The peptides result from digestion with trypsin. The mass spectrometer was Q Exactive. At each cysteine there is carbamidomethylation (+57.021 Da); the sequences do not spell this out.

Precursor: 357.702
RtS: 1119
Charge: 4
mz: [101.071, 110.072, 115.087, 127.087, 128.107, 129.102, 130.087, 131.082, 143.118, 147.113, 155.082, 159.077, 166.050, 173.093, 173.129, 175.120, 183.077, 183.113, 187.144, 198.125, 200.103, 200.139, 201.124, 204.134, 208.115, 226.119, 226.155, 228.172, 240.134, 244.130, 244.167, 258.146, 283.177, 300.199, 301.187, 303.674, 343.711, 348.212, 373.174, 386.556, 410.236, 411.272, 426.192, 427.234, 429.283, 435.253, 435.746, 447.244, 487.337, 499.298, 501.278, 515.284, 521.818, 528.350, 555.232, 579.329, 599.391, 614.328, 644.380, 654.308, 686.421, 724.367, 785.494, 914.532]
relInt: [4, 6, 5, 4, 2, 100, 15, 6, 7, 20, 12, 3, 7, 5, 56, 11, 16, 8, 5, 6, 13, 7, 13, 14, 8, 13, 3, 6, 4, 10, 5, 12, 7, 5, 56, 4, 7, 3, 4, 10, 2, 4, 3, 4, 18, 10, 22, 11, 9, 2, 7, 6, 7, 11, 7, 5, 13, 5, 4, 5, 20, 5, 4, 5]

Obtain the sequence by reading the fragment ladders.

The 4+ precursor ion, m/z 357.702, has neutral mass 1426.779 Da.

y ladder (C-terminus first), start = water + proton (19.018):
y1 147.113: +128.095 = K
y2 204.134: +57.021 = G
y3 301.187: +97.053 = P
y4 429.283: +128.096 = K
y5 528.350: +99.067 = V
y6 599.391: +71.041 = A
y7 686.421: +87.030 = S
y8 785.494: +99.073 = V
y9 914.532: +129.038 = E
What is left from the last y ion to MH+: 513.25 = a gap of unknown composition

Reading, N- to C-terminus: {513.25}EVSAVKPGK (unresolved stretches are given as masses).

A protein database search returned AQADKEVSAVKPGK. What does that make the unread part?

The gap of 513.25 is AQADK, calculated 513.255.
Total: 1426.778 Da calculated, 1426.779 Da from the precursor.

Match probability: 99%
Peak identities: 147.11 (y1), 204.13 (y2), 301.19 (y3), 429.28 (y4), 528.35 (y5), 599.39 (y6), 300.20 (y6++), 686.42 (y7), 343.71 (y7++), 785.49 (y8), 914.53 (y9), 521.82 (y10++), 348.21 (y10+++), 579.33 (y11++), 386.56 (y11+++), 410.24 (y12+++), 200.10 (b2), 129.10 (y1-H2O), 130.09 (y1-NH3), 283.18 (y3-H2O), 411.27 (y4-H2O), 183.08 (b2-NH3), 724.37 (b7-H2O), 240.13 (internal-VSA-H2O), 258.15 (internal-VSA), 373.17 (internal-DKE), 101.07 (imm Q)